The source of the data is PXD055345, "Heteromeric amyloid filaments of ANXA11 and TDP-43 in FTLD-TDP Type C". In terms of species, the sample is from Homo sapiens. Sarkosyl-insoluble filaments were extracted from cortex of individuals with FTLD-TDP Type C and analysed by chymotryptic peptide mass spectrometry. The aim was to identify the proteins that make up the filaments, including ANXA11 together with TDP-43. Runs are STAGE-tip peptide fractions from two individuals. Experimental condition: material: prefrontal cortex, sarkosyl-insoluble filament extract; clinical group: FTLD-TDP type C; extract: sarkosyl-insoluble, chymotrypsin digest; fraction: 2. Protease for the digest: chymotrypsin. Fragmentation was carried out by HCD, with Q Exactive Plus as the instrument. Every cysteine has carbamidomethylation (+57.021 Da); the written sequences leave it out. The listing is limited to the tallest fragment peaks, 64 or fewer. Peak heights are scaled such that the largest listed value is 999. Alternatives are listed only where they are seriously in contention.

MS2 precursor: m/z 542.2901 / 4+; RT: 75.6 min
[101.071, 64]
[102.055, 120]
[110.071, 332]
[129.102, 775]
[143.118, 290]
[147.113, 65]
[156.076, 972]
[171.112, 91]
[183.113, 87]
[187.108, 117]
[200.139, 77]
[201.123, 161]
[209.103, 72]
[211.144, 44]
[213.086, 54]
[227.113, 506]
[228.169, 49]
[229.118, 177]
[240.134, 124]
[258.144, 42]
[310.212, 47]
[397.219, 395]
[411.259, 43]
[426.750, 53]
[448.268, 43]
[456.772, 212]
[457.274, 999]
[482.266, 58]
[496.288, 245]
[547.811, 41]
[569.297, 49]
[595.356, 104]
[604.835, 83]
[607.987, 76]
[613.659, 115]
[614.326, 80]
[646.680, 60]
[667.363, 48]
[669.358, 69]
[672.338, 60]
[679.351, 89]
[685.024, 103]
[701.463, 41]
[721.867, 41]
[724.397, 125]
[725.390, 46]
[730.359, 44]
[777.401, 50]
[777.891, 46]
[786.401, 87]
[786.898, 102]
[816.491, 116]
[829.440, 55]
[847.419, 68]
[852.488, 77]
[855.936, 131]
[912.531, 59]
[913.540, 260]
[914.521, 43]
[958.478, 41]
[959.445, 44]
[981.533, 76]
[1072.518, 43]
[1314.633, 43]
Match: IDVKGTSQENIEKEVVGIAH
Match confidence: very high
Modified residues: none
Precursor error: -0.7 ppm
Explained intensity: 59%
Bond coverage: 15 of 19
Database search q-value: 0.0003
Source protein: Phytanoyl-CoA dioxygenase, peroxisomal (PHYH, O14832)
Residues: 290-309
Peptide ends: one end was not made by the enzyme
Residues the ladder does not order: G5-Q8, G17-I18
Marked peaks:
- 101.071: imm. Q
- 102.055: imm. E
- 110.071: imm. H
- 143.118: internal GI-CO
- 156.076: y1
- 171.112: internal GI
- 201.123: a2
- 209.103: y2-H2O
- 227.113: y2
- 228.169: internal VK
- 229.118: b2
- 240.134: internal EK-H2O
- 258.144: internal EK
- 397.219: y4
- 426.750: y8++
- 482.266: y9-H2O++
- 496.288: y5
- 547.811: y10++
- 595.356: y6
- 604.835: y11++
- 613.659: y17+++
- 646.680: y18+++
- 669.358: y12++
- 685.024: y19+++
- 724.397: y7
- 777.401: b14-H2O++
- 777.891: b14-NH3++
- 786.401: b14++
- 786.898: b14++ isotope
- 829.440: b8
- 847.419: y16-NH3++
- 852.488: y8
- 855.936: y16++
- 958.478: b9
- 981.533: y9
- 1072.518: b10